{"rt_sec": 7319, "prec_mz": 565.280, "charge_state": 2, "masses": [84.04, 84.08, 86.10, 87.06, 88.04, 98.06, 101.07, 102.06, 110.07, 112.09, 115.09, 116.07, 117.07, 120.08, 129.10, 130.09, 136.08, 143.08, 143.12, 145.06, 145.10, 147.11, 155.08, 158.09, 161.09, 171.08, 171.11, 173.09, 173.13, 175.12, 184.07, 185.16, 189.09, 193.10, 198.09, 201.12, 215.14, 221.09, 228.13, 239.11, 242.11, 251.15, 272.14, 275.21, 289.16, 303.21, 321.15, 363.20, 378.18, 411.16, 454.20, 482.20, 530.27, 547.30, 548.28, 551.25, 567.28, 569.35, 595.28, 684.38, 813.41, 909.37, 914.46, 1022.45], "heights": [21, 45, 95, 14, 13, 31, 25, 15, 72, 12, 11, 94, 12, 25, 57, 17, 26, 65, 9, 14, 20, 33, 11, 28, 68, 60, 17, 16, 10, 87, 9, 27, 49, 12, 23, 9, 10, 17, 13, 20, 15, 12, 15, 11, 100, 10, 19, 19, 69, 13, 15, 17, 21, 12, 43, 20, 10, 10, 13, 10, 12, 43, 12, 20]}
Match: GSATEDFFKK, fairly confident, 90%
Modifications: none | Calculated mass: 1128.5451 Da | Intensity explained: 19% | Bond coverage: 7 of 9 | Species: Callithrix jacchus
Fragment ions: 147.11 (y1) | 275.21 (y2) | 569.35 (y4) | 684.38 (y5) | 813.41 (y6) | 914.46 (y7) | 145.06 (b2) | 129.10 (y1-H2O) | 130.09 (y1-NH3) | 198.09 (b3-H2O) | 117.07 (a2) | 84.04 (E-H2O immonium) | 84.08 (K-NH3 immonium) | 88.04 (D immonium) | 102.06 (E immonium) | 120.08 (F immonium)

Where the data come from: The study covers Callithrix jacchus and Mus musculus. Recorded for this sample: health: normal; time: adult; extract: postsynaptic density fraction. Proteolysis: trypsin. Precursors were fragmented using HCD; instrument: Q Exactive HF-X.